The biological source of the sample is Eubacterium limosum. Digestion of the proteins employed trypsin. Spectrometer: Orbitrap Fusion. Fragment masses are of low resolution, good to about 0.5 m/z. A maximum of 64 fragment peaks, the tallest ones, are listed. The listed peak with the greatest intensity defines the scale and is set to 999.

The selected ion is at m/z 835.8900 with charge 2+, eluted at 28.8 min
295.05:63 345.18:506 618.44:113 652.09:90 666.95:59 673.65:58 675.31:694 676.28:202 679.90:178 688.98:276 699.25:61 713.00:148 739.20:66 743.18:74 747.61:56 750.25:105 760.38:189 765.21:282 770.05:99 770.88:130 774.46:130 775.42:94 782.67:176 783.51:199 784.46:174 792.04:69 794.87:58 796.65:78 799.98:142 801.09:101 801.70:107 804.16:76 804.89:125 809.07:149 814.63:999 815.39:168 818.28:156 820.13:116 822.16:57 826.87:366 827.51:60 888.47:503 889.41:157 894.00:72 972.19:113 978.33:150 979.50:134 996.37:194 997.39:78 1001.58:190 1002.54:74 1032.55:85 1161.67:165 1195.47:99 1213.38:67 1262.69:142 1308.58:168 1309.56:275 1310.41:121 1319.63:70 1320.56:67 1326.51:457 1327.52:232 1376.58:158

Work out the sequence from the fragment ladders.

Precursor at m/z 835.8900 and 2+, hence neutral mass 1669.765 Da.

y series, reading in from the C-terminus, initial value water plus a proton (19.018):
y? 345.18: +326.16 = tentatively Y + Y
y? 618.44: +273.26 = possibly C(+57.02) + L/I, or S + W (order not shown)
y? 675.31: +56.87 = G
y? 774.46: +99.15 = V
y? 888.47: +114.01 = N
y? 1001.58: +113.11 = L/I
y? 1161.67: +160.09 = C(+57.02)
y? 1262.69: +101.02 = T
y? 1319.63: +56.94 = G
y? 1376.58: +56.95 = G
Subtracting the last y ion from MH+: 294.19 = possibly F + F, or F + M(+15.99), or M + Y, or M(+15.99) + M(+15.99) (order not shown)

The b series goes from the N-terminus, and its starting value is a proton (1.007):
b2 295.05: +294.04 = possibly F + F, or F + M(+15.99), or M + Y, or M(+15.99) + M(+15.99) (order not shown)
b? 996.37: +701.32 = a gap that this step does not resolve
b? 1213.38: +217.01 = possibly C(+57.02) + G (order not shown)
b? 1326.51: +113.13 = L/I
Mass difference, last b ion to MH+ minus H2O: 326.25 = tentatively Y + Y

b 1213.38 plus y 618.44 differs from the neutral mass plus two protons by 160.04 = C(+57.02)

From these steps alone: (294.04 Da)GGTC[Carbamidomethyl]LNVGC[Carbamidomethyl]L(326.16 Da). Read L as L or I.

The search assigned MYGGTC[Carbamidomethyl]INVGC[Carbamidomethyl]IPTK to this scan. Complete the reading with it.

294.04: MY, 294.104 by calculation
326.16: PTK, 326.195 by calculation
Peptide mass: 1669.763 Da (calculated).

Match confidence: 0.99
Peak assignments: b2 at 295.05, y3 at 345.18, y5 at 618.44, b6-H2O at 652.09, y6 at 675.31, y6 13C at 676.28, y13²⁺ at 688.98, b7-H2O at 765.21, y7 at 774.46, precursor-H2O²⁺ at 826.87, y8 at 888.47, y8 13C at 889.41, b9-H2O at 978.33, b9 at 996.37, b9 13C at 997.39, y9 at 1001.58, y9 13C at 1002.54, y10 at 1161.67, b11-H2O at 1195.47, b11 at 1213.38, y11 at 1262.69, b12-H2O at 1308.58, b12-NH3 at 1309.56, b12-NH3 13C at 1310.41, y12 at 1319.63, y12 13C at 1320.56, b12 at 1326.51, b12 13C at 1327.52, y13 at 1376.58